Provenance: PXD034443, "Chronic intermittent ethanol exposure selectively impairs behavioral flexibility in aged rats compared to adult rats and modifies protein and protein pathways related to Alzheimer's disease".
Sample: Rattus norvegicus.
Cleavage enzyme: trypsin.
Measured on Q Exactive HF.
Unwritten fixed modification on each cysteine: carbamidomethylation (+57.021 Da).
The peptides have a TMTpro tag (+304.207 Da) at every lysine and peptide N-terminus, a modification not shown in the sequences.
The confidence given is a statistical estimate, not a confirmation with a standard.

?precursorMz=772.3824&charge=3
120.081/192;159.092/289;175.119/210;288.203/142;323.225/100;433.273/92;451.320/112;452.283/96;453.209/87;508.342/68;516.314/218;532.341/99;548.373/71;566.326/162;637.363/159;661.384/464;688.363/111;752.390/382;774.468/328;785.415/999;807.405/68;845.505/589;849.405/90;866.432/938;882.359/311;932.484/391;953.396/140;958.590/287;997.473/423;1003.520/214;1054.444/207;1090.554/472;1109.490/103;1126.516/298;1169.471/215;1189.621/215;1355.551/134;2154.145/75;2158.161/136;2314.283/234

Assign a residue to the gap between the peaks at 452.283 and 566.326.
The separation is 114.043, consistent with asparagine (N) at residue mass 114.043.

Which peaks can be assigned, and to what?
785.415 y7, 866.432 b5, 1090.554 y10, 997.473 b6, 932.484 y8, 752.390 b4, 1126.516 b7, 516.314 y4, 1189.621 y11, 1003.520 y9, 175.119 y1, 120.081 immonium F, 566.326 b2, 637.363 b3, 288.203 y2, 688.363 y6, 1109.490 b7-NH3, 452.283 b1, 849.405 b5-NH3

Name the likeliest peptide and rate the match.
FNADNMEVSAFPGDVEIR
Confidence: almost certain, 99%

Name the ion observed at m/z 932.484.
m/z 932.484 is y8: the last 8 residues (FPGDVEIR), charge 1+.

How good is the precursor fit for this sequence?
The expected m/z is 772.3814, making the error +1.3 ppm.